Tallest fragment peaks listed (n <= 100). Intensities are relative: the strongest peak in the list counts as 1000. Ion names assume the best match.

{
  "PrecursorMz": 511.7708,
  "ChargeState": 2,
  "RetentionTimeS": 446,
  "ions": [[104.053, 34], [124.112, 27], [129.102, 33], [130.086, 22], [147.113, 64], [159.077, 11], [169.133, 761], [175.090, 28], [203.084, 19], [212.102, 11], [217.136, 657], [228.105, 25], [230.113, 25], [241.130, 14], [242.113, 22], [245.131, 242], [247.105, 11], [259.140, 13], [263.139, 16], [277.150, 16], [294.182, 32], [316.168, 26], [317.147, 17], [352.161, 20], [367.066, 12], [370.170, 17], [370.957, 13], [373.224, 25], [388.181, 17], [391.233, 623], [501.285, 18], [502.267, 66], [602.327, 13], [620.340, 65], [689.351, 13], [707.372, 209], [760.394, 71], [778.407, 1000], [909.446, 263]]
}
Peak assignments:
- 104.053: imm. M
- 129.102: y1-H2O
- 130.086: y1-NH3
- 147.113: y1
- 159.077: internal AS
- 175.090: internal MA-CO
- 203.084: internal MA
- 212.102: internal TQ-H2O
- 217.136: a2
- 230.113: internal TQ
- 245.131: b2
- 277.150: y2-NH3
- 294.182: y2
- 316.168: b3
- 317.147: internal STQ
- 373.224: y3-H2O
- 388.181: internal ASTQ
- 391.233: y3
- 502.267: y4-NH3
- 602.327: y5-H2O
- 620.340: y5
- 689.351: y6-H2O
- 707.372: y6
- 760.394: y7-H2O
- 778.407: y7
- 909.446: y8
Top hit: LMASTQPFK (99%)
PTMs: none; Elemental formula: C46H75N11O13S; Calculated mass: 1021.5267 Da; Precursor mass error: +0.4 ppm; Cleavages seen: 7 of 8; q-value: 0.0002; Observed mass: 1021.527 Da

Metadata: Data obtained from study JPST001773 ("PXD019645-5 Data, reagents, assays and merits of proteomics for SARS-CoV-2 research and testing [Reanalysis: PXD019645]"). Cell lysate digested and fractionated offline (about 48 fractions); fractions analysed by LC-MS/MS on an Orbitrap Fusion Lumos, processed with MaxQuant. Cleavage enzyme: trypsin. Data acquired on Orbitrap Fusion Lumos.